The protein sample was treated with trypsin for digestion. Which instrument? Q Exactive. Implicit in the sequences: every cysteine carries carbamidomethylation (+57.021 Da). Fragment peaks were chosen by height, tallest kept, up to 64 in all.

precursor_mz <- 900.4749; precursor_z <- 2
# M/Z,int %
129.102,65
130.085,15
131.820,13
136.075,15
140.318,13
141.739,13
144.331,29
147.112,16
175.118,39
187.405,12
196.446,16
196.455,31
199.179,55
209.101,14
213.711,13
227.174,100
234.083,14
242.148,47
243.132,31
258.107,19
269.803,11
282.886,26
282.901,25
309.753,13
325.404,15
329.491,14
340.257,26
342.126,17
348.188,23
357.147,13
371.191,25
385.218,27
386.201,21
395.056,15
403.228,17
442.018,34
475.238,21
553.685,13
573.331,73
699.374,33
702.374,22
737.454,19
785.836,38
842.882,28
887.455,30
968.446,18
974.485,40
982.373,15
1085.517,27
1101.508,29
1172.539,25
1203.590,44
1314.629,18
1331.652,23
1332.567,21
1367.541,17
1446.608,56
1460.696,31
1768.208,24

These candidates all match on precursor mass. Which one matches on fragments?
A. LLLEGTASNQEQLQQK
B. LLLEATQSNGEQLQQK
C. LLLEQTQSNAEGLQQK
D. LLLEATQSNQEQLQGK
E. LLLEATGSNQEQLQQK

Answer: C
b and y ions matched to peaks: 6 for A, 6 for B, 11 for C, 7 for D and 6 for E.

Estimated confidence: 0.99
What each peak is: y1-H2O at 129.102, y1-NH3 at 130.085, y1 at 147.112, a2 at 199.179, b2 at 227.174, AEG internal at 258.107, b3 at 340.257, LEQ internal at 371.191, y3-H2O at 385.218, y3-NH3 at 386.201, y3 at 403.228, y5 at 573.331, y6 at 702.374, y8 at 887.455, y9 at 974.485, y10-NH3 at 1085.517, y11 at 1203.590, y12-NH3 at 1314.629, y12 at 1331.652, y13 at 1460.696